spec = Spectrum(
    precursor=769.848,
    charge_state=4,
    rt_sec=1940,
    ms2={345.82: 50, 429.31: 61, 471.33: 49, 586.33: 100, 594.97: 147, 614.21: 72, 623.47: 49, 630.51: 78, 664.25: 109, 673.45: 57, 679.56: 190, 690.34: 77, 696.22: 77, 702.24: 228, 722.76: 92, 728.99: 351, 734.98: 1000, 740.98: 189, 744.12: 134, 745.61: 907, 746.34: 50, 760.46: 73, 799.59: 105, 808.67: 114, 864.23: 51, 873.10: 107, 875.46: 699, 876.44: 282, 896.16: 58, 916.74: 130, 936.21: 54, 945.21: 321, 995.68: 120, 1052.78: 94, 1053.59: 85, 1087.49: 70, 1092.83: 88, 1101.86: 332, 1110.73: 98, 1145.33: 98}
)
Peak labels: y6++ 345.82 | y7++ 429.31 | b2 471.33 | b3 586.33 | b9++ 594.97 | y18+++ 664.25 | b4 673.45 | y12++ 679.56 | y6 690.34 | y20+++ or y13-H2O++ 734.98 | y13++ 744.12 | precursor-H3PO4++++ 745.61 | b5 760.46 | y14-H2O++ 799.59 | y14++ 808.67 | y15++ 873.10 | b6 875.46 | b6 isotope 876.44 | y17-H3PO4++ 896.16 | y16++ 916.74 | y17++ 945.21 | y18++ 995.68 | y20-H3PO4++ or y19++ 1052.78 | b8 1087.49 | y20++ 1101.86 | b19++ 1110.73 | b20-H3PO4++ 1145.33
Sequences that fit:
1. [TMT6plex]-LQDSSDPDTGSEEEGSSRLS[Phospho]PPHSPR: 0.75
2. [TMT6plex]-LQDSSDPDTGSEEEGSS[Phospho]RLSPPHSPR: 0.10
3. [TMT6plex]-LQDSSDPDTGSEEEGS[Phospho]SRLSPPHSPR: 0.05
The peaks do not settle the modification site.
Protein: Rho guanine nucleotide exchange factor 2 (ARHGEF2, Q92974)
Residues: 937-962
Measured neutral mass: 3075.363 Da

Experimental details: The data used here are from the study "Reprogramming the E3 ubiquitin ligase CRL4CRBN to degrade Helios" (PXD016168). The origin of the sample is Homo sapiens. Sample details: run type: fraction series; strain: Jurkat; material: cells; health: T-cell acute lymphoblastic leukemia cell line; time: 4 hours; tmt channels: vehicle (DMSO) x3, ALV1 1 µM, ALV2 1 µM; fraction: 9. The proteins were cleaved with trypsin. Data were collected with CID fragmentation on Orbitrap Fusion Lumos. Low-resolution MS/MS; allow 0.5 m/z on fragment masses.